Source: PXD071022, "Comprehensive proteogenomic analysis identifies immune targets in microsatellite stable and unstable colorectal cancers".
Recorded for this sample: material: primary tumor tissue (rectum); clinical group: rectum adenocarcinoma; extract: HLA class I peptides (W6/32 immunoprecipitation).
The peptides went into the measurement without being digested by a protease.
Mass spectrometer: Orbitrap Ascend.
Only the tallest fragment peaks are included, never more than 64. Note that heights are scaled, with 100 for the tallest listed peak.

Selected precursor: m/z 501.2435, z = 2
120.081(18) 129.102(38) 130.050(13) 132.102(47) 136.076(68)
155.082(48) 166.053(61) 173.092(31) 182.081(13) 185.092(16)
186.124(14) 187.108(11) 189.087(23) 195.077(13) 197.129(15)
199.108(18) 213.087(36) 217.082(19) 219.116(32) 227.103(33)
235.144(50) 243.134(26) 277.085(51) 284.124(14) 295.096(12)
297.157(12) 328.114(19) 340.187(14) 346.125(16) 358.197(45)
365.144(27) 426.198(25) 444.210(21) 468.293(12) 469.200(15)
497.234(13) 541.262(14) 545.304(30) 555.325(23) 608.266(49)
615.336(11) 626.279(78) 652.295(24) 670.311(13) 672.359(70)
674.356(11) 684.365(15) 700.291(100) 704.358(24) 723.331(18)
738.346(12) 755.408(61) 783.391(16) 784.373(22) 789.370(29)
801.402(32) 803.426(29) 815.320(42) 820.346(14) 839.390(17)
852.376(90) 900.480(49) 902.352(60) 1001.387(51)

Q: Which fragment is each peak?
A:
m/z 132.102: y1+
m/z 358.197: y3+
m/z 615.336: y5+
m/z 672.359: y6+
m/z 801.402: y7+
m/z 243.134: y2-H2O+
m/z 340.187: y3-H2O+
m/z 783.391: y7-H2O+
m/z 784.373: y7-NH3+
m/z 497.234: b5-H2O+
m/z 626.279: b6-H2O+
m/z 723.331: b7-H2O+
m/z 852.376: b8-H2O+
m/z 173.092: a2+
m/z 444.210: internal EGKE

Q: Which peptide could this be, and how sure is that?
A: EAEGKEPEL (prob. 99%)

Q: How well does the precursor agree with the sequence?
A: A theoretical m/z of 501.2429 puts the error at +1.1 ppm.

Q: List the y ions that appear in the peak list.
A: y1, y3, y5, y6 and y7.